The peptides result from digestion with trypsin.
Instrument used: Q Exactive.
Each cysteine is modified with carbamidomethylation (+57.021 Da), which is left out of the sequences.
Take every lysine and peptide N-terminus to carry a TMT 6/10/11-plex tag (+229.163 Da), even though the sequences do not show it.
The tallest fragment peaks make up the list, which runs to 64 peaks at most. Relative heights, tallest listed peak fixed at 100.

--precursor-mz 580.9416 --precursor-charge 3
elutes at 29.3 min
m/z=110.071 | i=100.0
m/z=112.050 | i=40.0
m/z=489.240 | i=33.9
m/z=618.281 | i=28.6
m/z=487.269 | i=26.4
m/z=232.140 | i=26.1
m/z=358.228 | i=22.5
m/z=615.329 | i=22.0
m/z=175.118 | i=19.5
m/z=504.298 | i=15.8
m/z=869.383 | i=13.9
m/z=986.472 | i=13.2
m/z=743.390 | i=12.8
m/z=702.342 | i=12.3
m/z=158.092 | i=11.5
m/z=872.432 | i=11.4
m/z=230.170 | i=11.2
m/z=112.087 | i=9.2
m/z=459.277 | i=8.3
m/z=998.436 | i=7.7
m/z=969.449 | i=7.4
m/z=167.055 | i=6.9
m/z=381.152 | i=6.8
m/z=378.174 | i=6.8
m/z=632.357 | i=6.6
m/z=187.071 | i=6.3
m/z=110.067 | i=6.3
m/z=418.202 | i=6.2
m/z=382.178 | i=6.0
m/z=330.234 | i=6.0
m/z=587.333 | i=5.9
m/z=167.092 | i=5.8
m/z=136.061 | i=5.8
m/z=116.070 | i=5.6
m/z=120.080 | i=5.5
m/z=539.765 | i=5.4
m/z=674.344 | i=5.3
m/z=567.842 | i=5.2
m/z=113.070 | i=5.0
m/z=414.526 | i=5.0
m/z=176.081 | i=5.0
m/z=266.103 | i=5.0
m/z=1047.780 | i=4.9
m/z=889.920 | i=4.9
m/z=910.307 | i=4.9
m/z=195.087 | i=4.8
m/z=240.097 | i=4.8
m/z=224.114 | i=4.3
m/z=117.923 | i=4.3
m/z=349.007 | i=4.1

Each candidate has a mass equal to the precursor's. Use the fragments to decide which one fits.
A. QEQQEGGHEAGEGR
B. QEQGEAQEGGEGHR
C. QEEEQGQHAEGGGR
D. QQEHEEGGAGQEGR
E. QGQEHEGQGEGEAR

The answer is A.

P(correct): 99%
Peaks accounted for: 110.071 is Imm-H, 112.087 is Imm-R-NH3, 158.092 is y1-NH3, 167.092 is int GH-CO, 175.118 is y1, 187.071 is int EG, 195.087 is int GH, 230.170 is whole tag, 232.140 is y2, 330.234 is a1, 358.228 is b1, 378.174 is y7^2, 381.152 is int EGGH, 418.202 is y4, 459.277 is a2, 487.269 is b2, 489.240 is y5, 587.333 is a3, 615.329 is b3, 618.281 is y6, 743.390 is b4, 869.383 is y9, 872.432 is b5, 969.449 is b7-NH3, 986.472 is b7, 998.436 is y10